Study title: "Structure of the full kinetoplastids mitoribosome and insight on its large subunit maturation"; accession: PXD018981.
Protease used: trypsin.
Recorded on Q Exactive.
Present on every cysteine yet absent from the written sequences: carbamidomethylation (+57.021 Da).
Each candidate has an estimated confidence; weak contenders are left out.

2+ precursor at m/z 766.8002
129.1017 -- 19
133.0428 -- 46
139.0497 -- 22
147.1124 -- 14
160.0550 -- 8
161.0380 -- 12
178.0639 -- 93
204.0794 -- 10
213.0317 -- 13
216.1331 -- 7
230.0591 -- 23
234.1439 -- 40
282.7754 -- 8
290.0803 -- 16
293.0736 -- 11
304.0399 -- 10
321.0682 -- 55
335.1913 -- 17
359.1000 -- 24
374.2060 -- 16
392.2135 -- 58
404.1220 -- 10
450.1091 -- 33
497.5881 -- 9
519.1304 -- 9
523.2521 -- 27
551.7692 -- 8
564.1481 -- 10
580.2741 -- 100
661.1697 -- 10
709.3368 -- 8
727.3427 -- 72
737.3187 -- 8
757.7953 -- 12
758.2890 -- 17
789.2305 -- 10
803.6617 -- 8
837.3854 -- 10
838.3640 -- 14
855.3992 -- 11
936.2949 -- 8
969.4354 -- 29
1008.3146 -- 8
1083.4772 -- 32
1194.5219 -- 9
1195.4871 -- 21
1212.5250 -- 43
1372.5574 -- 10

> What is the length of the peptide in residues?
Residue count: 13.

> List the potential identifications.
1) CCENNQFGMGTSK (99%)

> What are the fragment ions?
147.1124 -> y1 | 234.1439 -> y2 | 335.1913 -> y3 | 392.2135 -> y4 | 523.2521 -> y5 | 580.2741 -> y6 | 727.3427 -> y7 | 855.3992 -> y8 | 969.4354 -> y9 | 1083.4772 -> y10 | 1212.5250 -> y11 | 1372.5574 -> y12 | 321.0682 -> b2 | 450.1091 -> b3 | 564.1481 -> b4 | 129.1017 -> y1-H2O | 216.1331 -> y2-H2O | 374.2060 -> y4-H2O | 709.3368 -> y7-H2O | 837.3854 -> y8-H2O | 1194.5219 -> y11-H2O | 661.1697 -> b5-NH3 | 789.2305 -> b6-NH3 | 936.2949 -> b7-NH3 | 133.0428 -> a1 | 293.0736 -> a2 | 757.7953 -> precursor-H2O(2+) | 758.2890 -> precursor-NH3(2+) | 290.0803 -> CE internal | 404.1220 -> CEN internal

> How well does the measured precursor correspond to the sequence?
The expected m/z is 766.8000, making the error +0.3 ppm.

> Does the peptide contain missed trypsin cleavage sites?
None.